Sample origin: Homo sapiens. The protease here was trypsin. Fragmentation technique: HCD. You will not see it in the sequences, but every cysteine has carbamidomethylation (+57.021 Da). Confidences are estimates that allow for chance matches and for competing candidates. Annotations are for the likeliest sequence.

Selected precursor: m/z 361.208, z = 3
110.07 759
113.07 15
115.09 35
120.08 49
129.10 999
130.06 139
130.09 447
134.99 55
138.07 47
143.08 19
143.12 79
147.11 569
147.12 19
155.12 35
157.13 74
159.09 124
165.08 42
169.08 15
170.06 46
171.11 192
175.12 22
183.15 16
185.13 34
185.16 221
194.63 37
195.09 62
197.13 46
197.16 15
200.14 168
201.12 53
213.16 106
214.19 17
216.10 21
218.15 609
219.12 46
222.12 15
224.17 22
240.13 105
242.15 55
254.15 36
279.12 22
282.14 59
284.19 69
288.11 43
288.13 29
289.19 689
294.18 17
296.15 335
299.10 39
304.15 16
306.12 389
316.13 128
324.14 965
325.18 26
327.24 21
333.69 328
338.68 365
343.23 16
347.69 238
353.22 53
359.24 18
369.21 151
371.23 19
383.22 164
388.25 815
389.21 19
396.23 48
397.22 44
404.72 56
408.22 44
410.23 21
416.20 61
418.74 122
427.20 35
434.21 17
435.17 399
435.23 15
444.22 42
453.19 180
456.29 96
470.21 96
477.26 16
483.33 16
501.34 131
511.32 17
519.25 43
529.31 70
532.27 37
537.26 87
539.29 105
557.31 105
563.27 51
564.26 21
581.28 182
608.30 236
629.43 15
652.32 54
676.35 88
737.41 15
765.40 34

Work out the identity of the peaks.
110.07 H immonium | 115.09 int(AA-CO) | 129.10 y1-H2O | 130.09 y1-NH3 | 143.08 int(AA) | 143.12 int(VA-CO) | 147.11 y1 | 159.09 W immonium | 171.11 int(VA) | 185.16 int(IV-CO) | 194.63 y4(2+) | 200.14 y2-H2O | 201.12 y2-NH3 | 213.16 int(IV) | 218.15 y2 | 242.15 int(VAA) | 282.14 b4-H2O(2+) | 284.19 int(IVA) | 288.13 int(WE-CO) | 289.19 y3 | 296.15 a2 | 316.13 int(WE) | 324.14 b2 | 338.68 b5-H2O(2+) | 347.69 b5(2+) | 388.25 y4 | 397.22 b6(2+) | 435.17 b3-H2O | 444.22 int(WEK) | 453.19 b3 | 501.34 y5 | 557.31 int(WEKI) | 563.27 b4-H2O | 581.28 b4 | 629.43 y6 | 676.35 b5-H2O

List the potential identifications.
HWEKIVAAK (very strong)

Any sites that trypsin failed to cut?
n = 1; after K4.

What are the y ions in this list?
y1, y2, y3, y4, y5 and y6.

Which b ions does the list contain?
b2, b3, b4, b5 and b6.

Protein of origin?
tRNA methyltransferase 10 homolog B (TRMT10B, Q6PF06), residues 71 to 79.